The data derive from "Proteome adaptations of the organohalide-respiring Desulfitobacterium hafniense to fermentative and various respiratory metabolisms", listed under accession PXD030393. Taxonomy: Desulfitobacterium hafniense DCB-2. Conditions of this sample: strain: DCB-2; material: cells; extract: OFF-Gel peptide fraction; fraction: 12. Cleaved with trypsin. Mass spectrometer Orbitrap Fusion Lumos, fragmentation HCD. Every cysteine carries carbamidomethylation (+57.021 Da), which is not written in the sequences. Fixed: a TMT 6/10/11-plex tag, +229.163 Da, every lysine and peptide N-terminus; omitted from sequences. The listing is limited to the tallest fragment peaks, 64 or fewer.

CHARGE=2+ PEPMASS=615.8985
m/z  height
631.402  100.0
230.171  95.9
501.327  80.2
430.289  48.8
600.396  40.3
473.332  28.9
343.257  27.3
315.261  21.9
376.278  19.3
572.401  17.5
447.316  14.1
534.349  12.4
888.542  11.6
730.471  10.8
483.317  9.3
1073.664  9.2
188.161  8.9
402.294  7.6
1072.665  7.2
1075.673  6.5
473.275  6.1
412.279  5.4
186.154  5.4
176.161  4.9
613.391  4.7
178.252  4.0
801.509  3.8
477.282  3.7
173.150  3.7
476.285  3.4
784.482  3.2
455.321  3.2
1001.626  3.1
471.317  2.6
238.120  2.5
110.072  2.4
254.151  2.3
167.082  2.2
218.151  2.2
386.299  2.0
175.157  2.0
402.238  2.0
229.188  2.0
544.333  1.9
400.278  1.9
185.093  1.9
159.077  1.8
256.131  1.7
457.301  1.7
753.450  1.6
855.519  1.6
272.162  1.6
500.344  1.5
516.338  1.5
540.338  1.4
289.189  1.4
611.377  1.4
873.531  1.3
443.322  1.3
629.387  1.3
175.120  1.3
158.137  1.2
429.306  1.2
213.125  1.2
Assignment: LSAVPSAK (99%)
Elemental formula: C50[13C]8H101N11[15N]2O15; Bond coverage: 7 of 7; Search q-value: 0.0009; Protein: DNA polymerase III subunit alpha (Dhaf_2410, B8FTK4); Taxon: Desulfitobacterium hafniense; Measured neutral mass: 1229.782 Da; Order not shown by the fragments: none
Annotation: 376.278 (y1), 447.316 (y2), 534.349 (y3), 631.402 (y4), 730.471 (y5), 801.509 (y6), 888.542 (y7), 343.257 (b1), 430.289 (b2), 501.327 (b3), 600.396 (b4), 784.482 (b6), 855.519 (b7), 429.306 (y2-H2O), 516.338 (y3-H2O), 613.391 (y4-H2O), 412.279 (b2-H2O), 483.317 (b3-H2O), 315.261 (a1), 402.294 (a2), 473.332 (a3), 572.401 (a4), 159.077 (int. SA), 167.082 (int. PS-H2O), 185.093 (int. PS), 238.120 (int. PSA-H2O), 256.131 (int. PSA), 230.171 (cleaved tag)